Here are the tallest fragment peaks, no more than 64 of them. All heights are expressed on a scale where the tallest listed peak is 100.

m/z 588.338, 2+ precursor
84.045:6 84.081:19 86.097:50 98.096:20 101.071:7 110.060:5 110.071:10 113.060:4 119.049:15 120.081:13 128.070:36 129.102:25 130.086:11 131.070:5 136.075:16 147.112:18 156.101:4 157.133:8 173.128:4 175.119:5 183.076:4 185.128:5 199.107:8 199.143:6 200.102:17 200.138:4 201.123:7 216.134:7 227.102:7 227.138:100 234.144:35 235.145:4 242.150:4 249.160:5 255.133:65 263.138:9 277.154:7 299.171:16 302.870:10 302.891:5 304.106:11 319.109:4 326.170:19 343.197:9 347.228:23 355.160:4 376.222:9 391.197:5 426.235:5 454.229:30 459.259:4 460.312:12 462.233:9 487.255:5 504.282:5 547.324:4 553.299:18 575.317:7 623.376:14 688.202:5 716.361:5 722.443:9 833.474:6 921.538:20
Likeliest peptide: (+26.02)-VEAQVYILSK
Conf.: 0.90
Competing matches: none close
Matched intensity: 75%
Backbone bonds with an ion: 8 of 9
Protein: Elongation factor Tu, mitochondrial (Tufm, Q8BFR5)
Order not shown by the fragments: V1-E2
Fragment annotation:
| m/z | ion |
|---|---|
| 84.045 | immonium E-H2O |
| 84.081 | immonium K-NH3 |
| 86.097 | immonium L/I |
| 98.096 | a1 |
| 101.071 | immonium Q |
| 129.102 | y1-H2O |
| 130.086 | y1-NH3 |
| 136.075 | immonium Y |
| 147.112 | y1 |
| 173.128 | LS-CO internal |
| 200.102 | AQ internal |
| 201.123 | LS internal |
| 216.134 | y2-H2O |
| 227.138 | a2 |
| 234.144 | y2 |
| 235.145 | VY-CO internal |
| 249.160 | YI-CO internal |
| 255.133 | b2 |
| 263.138 | VY internal |
| 277.154 | YI internal |
| 299.171 | AQV internal |
| 326.170 | b3 |
| 347.228 | y3 |
| 376.222 | VYI internal |
| 391.197 | QVY internal |
| 426.235 | a4 |
| 454.229 | b4 |
| 460.312 | y4 |
| 462.233 | AQVY internal |
| 504.282 | QVYI internal |
| 553.299 | b5 |
| 623.376 | y5 |
| 716.361 | b6 |
| 722.443 | y6 |
| 833.474 | y7-NH3 |
| 921.538 | y8 |

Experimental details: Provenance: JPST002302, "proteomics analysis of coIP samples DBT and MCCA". Taxon: Mus musculus. Heart lysates in RIPA buffer immunoprecipitated with anti-DBT, anti-MCCA or IgG on protein G beads; tryptic peptides analysed label-free by nanoLC C18 on Q Exactive HF, positive ESI, data-dependent acquisition. Experimental condition: genotype: wild type; treatment: IgG control pull-down. Protease: trypsin. The spectra were recorded with HCD fragmentation.